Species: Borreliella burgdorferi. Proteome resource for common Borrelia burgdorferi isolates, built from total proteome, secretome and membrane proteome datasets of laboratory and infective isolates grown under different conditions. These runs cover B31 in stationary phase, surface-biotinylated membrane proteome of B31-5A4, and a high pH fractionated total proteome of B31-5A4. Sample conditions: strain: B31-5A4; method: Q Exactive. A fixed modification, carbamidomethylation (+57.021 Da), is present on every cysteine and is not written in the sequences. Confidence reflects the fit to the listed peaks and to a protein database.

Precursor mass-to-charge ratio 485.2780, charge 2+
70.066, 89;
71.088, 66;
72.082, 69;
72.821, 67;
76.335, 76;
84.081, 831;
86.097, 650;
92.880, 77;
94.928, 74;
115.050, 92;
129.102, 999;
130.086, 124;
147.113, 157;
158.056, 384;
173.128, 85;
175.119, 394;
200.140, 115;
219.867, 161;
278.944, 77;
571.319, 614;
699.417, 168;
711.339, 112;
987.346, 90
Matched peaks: no ion series assigned
Leading candidate: unidentified